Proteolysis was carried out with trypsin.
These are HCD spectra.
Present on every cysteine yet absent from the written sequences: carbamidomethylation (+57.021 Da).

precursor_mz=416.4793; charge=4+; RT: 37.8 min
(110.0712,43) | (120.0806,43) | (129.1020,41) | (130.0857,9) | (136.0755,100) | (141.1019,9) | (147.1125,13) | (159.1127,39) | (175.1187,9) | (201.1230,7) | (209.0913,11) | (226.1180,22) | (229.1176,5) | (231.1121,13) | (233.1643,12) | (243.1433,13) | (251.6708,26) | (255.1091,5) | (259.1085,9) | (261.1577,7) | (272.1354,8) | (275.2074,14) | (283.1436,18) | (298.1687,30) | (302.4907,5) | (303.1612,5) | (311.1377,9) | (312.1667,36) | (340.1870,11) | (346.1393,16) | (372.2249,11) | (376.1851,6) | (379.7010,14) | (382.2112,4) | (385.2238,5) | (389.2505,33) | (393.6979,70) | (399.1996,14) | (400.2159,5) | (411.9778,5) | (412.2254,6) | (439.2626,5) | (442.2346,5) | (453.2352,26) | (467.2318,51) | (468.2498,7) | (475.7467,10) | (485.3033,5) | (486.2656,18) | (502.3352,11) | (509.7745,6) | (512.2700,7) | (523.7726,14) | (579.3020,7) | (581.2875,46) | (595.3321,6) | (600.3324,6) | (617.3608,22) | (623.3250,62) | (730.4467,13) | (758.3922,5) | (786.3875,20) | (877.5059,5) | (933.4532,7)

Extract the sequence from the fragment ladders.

In neutral form, the 4+ precursor at m/z 416.4793 has a mass of 1661.888 Da.

We read the y series from the C-terminus, starting from water plus a proton (19.018):
y1 147.1125: +128.0947 = K
y2 275.2074: +128.0949 = K
y3 389.2505: +114.0431 = N
y4 502.3352: +113.0847 = L/I
y5 617.3608: +115.0256 = D
y6 730.4467: +113.0859 = L/I
y7 877.5059: +147.0592 = F
Subtracting the last y ion from MH+: 785.39 = an open gap

b series | from N-terminus | start H+ (1.007):
b2 272.1354: +271.1281 = a gap that could be D + R
b4 486.2656: +214.1302 = a gap that could be L/I + T
b5 623.3250: +137.0594 = H
b6 786.3875: +163.0625 = Y
b7 933.4532: +147.0657 = F

Reading, N- to C-terminus: <271.1281><214.1302>HYFLDLNKK (unresolved stretches are given as masses). Read L as L or I.

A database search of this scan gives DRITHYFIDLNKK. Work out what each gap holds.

DR weighs 271.128, for the gap of 271.1281.
IT weighs 214.132, for the gap of 214.1302.
Total: 1661.889 Da calculated, 1661.888 Da from the precursor.

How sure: confident
Peak labels:
110.07: H immonium
120.08: F immonium
129.10: y1-H2O
130.09: y1-NH3
136.08: Y immonium
147.11: y1
201.12: internal ID-CO
229.12: internal ID
233.16: internal FI-CO
243.14: internal NK
251.67: y4++
255.11: b2-NH3
261.16: internal FI
272.14: b2
275.21: y2
283.14: internal YF-CO
303.16: b5-H2O++
311.14: internal YF
312.17: b5++
372.22: y3-NH3
376.19: internal FID
389.25: y3
393.70: b6++
411.98: prec-H2O++++
412.23: prec-NH3++++
439.26: y7++
467.23: b7++
485.30: y4-NH3
486.27: b4
502.34: y4
523.77: b8++
581.29: b9++
595.33: a5
600.33: y5-NH3
617.36: y5
623.33: b5
730.45: y6
758.39: a6
786.39: b6
877.51: y7
933.45: b7